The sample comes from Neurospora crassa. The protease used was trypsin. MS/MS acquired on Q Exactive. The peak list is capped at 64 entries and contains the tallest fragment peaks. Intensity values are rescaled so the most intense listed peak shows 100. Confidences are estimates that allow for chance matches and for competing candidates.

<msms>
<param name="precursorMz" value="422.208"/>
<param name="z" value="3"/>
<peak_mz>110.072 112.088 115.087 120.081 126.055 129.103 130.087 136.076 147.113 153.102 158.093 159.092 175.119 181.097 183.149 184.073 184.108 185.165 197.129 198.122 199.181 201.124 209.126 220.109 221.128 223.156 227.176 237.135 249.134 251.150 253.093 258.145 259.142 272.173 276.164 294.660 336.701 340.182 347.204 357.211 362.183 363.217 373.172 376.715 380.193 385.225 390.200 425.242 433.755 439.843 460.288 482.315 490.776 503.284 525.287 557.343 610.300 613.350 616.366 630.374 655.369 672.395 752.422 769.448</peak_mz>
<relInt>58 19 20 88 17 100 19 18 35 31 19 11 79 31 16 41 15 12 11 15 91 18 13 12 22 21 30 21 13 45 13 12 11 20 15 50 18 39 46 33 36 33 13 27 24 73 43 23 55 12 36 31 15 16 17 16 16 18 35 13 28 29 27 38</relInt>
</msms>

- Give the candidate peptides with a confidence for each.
  HLEFT[Phospho]PLATR [0.99]

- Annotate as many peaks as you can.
  - imm H, 110.072
- imm R-NH3, 112.088
- imm F, 120.081
- y1-NH3, 158.093
- y1, 175.119
- a2, 223.156
- b2, 251.150
- y2-NH3, 259.142
- y2, 276.164
- y3, 347.204
- b3-H2O, 362.183
- b3, 380.193
- internal LEF, 390.200
- y4, 460.288
- y5, 557.343
- b5-H3PO4, 610.300

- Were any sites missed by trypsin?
  The peptide contains none.

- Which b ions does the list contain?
  b2 and b3.

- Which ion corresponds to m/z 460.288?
  The ion y4 accounts for m/z 460.288: the last 4 residues (LATR), charge 1+.